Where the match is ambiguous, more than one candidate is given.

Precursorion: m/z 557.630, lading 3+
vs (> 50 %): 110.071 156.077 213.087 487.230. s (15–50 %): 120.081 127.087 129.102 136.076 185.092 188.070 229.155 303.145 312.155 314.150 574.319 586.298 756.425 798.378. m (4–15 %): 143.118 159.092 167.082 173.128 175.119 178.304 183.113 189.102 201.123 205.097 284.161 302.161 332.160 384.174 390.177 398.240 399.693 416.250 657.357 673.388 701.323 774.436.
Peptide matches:
1. SSKLSAVTVPDVPSFH | confident
Modifications: none
Molecular formula: C75H119N19O24
Matched intensity: 77%
Bonds covered: 11 of 15
Organism: Scylla paramamosain
Observed mass: 1669.868 Da
Marked peaks: 110.071 -> immonium H, 120.081 -> immonium F, 156.077 -> y1, 167.082 -> PS-H2O internal, 173.128 -> LS-CO internal, 183.113 -> LS-H2O internal, 185.092 -> PS internal, 201.123 -> LS internal, 213.087 -> PD internal, 284.161 -> VPS internal, 303.145 -> y2, 312.155 -> VPD internal, 314.150 -> PSF-H2O internal, 332.160 -> PSF internal, 390.177 -> y3, 398.240 -> b4-H2O, 399.693 -> y7^2, 416.250 -> b4, 487.230 -> y4, 574.319 -> b6, 586.298 -> y5, 673.388 -> b7, 701.323 -> y6, 756.425 -> b8-H2O, 774.436 -> b8, 798.378 -> y7

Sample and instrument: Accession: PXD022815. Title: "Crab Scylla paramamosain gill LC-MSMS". Species: Scylla paramamosain. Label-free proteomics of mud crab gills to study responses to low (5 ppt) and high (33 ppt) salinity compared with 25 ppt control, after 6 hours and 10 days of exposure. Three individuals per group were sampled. The proteins were cleaved with trypsin. Spectra from Orbitrap Fusion Lumos, fragmentation method HCD.